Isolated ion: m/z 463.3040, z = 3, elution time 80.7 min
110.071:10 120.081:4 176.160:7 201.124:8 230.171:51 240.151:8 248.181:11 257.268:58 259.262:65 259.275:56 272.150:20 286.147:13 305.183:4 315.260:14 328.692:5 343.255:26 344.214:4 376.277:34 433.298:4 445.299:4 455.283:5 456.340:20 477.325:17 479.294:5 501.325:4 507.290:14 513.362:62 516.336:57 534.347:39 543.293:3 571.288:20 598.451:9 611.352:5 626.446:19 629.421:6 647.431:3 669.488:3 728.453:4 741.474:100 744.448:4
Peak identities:
376.277: y1+
477.325: y2+
534.347: y3+
647.431: y4+
343.255: b1+
456.340: b2+
513.362: b3+
626.446: b4+
741.474: b5+
516.336: y3-H2O+
629.421: y4-H2O+
744.448: y5-H2O+
315.260: a1+
598.451: a4+
230.171: intact tag
Proposed peptide: [TMT6plex]-ILGLDLGTK[TMT6plex] [99%]
Modifications: a TMT 6/10/11-plex tag on the N-terminus and a TMT 6/10/11-plex tag on K9
Chemical formula: C58[13C]8H116N12[15N]2O17
Precursor mass error: +3.6 ppm
Intensity explained: 57%
From protein: Putative pre-16S rRNA nuclease (yrrK, O34634)
Order taken from the database: none

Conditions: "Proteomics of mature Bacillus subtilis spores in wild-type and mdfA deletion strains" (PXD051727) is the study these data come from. organism=Bacillus subtilis PY79. Recorded for this sample: strain: PY79; material: mature spores; extract: high pH reversed-phase peptide fraction; fraction: 7. Proteins were proteolysed with trypsin. Acquisition instrument: Orbitrap Fusion.